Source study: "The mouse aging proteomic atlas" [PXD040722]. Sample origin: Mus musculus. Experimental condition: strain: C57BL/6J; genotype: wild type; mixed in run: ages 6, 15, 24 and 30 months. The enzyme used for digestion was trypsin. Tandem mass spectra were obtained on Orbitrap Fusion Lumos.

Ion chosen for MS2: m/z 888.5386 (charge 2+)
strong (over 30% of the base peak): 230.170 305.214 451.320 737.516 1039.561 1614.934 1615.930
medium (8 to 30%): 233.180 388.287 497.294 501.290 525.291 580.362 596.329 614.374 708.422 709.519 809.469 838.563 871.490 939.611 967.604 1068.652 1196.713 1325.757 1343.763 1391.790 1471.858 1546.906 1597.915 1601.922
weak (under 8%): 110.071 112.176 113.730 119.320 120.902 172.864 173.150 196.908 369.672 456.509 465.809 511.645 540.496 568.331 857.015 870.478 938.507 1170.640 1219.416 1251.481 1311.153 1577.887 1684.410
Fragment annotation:
y1+ +K(tmtpro): 451.320
y2+ +E: 580.362
y3+ +Q: 708.422
y4+ +T: 809.469
y5+ +E: 938.507
y6+ +T: 1039.561
b1+ +(tmtpro)-K(tmtpro): 737.516
b2+ +T: 838.563
b3+ +E: 967.604
b4+ +T: 1068.652
b5+ +Q: 1196.713
b6+ +E: 1325.757
a1+: 709.519
a3+: 939.611
cleaved tag: 305.214
Possible identities: {"(tmtpro)-K(tmtpro)TETQEK(tmtpro)": "99%"}
Monoisotopic mass: 1775.0610 Da; Explained intensity: 40%; Bond coverage: 6 of 6; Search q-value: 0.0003; Observed mass: 1775.063 Da; Order taken from the database: none